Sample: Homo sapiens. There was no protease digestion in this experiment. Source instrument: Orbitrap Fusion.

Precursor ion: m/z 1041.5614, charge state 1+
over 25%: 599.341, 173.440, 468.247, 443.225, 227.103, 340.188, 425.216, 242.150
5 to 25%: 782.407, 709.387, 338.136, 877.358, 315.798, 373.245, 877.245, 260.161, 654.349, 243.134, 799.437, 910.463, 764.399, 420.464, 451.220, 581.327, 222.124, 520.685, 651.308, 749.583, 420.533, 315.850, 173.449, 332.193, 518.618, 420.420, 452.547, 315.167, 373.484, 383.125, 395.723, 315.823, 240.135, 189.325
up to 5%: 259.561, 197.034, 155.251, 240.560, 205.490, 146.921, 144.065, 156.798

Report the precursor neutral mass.
A neutral mass of 1040.554 Da follows from (m/z − 1.00728) × 1.

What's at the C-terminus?
Leucine or isoleucine (L/I)

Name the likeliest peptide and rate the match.
1. GEKQPELQI (prob. 99%)

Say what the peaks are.
242.15 is y2-H2O; 260.16 is y2; 315.17 is b3; 340.19 is internal-PEL; 373.25 is y3; 425.22 is b4-H2O; 443.23 is b4; 468.25 is internal-QPEL; 581.33 is y5-H2O; 599.34 is y5; 651.31 is b6-H2O; 709.39 is y6-H2O; 764.40 is b7-H2O; 782.41 is b7; 910.46 is b8